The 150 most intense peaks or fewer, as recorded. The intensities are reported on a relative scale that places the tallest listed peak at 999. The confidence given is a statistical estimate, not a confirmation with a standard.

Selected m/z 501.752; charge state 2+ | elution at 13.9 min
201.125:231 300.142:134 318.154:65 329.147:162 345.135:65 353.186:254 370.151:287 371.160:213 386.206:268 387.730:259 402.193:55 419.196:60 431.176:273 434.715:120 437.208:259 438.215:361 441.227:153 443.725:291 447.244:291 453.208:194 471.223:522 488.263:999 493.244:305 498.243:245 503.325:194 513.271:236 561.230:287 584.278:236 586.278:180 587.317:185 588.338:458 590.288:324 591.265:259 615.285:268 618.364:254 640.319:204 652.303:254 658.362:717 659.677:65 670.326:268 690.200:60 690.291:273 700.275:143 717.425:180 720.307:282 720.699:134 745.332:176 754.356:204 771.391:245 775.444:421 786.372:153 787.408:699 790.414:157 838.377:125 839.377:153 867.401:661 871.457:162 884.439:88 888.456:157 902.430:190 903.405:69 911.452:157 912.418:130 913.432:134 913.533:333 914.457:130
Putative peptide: TNEAVHFGK
Match confidence: high
PTMs: none | Matched intensity: 23% | Protein match: Glycosidase (SAMN05444388_101546, A0A1M5GSC5) | Protein's organism: Flavobacterium johnsoniae | Observed mass: 1001.489 Da | Stretches of unproven order: T1-N2, F7-K9
Peak assignments:
| m/z | ion |
|---|---|
| 345.135 | b3 |
| 441.227 | internal VHFG |
| 488.263 | y4 |
| 493.244 | prec-NH3++ |
| 587.317 | y5 |
| 652.303 | b6 |
| 658.362 | y6 |
| 787.408 | y7 |
| 838.377 | b8-H2O |
| 839.377 | b8-NH3 |
| 884.439 | y8-NH3 |

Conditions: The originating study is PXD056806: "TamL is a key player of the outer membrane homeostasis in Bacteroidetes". Sample from Flavobacterium johnsoniae. Experimental condition: medium: CYE medium. The peptides result from digestion with trypsin. MS/MS acquired on timsTOF Pro.